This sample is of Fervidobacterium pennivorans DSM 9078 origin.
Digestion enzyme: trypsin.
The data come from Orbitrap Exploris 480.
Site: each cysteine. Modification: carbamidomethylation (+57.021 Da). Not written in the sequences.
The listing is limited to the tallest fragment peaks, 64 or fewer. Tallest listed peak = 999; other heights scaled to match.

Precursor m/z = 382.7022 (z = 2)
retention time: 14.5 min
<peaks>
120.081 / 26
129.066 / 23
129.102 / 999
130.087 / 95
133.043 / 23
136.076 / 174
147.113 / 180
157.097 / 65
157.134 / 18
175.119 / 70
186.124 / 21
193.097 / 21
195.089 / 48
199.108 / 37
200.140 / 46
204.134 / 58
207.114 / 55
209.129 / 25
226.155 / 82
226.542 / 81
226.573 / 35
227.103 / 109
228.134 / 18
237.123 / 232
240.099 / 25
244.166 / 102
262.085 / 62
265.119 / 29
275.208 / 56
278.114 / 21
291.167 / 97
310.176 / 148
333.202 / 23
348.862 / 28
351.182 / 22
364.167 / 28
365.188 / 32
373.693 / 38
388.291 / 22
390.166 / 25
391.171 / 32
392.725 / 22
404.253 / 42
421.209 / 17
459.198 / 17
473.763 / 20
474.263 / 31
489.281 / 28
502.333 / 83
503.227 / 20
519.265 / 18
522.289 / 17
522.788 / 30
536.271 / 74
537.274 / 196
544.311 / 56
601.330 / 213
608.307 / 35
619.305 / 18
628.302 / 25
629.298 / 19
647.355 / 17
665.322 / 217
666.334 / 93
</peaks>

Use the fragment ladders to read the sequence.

A precursor at m/z 382.7022 with charge 2+ means a neutral mass of 763.390 Da.

With water plus a proton (19.018) as the starting point, the y ladder from the C-terminus reads:
y1 147.113: +128.095 = K
y2 204.134: +57.021 = G
y3 291.167: +87.033 = S
y4 404.253: +113.086 = L/I
y6 608.307: +204.054 = perhaps G + M(+15.99) (order unknown)
y7 665.322: +57.015 = G
Spacing between the final y ion and MH+: 99.08 = V

Result: VG[204.054]LSGK, incomplete where a mass is shown. I and L are not distinguished.

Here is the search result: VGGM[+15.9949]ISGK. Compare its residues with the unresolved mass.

204.054: GM[+15.9949], 204.057 by calculation
The whole peptide comes to 763.390 Da, against 763.390 measured.

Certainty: 99%
Peak identities: y1 (147.113), y2 (204.134), y3 (291.167), y4 (404.253), y6 (608.307), y7 (665.322), b2 (157.097), y1-NH3 (130.087), y6-CH4SO (544.311), y7-CH4SO (601.330), a2 (129.102), a3 (186.124), prec-H2O++ (373.693), GGM[+15.9949] internal (262.085)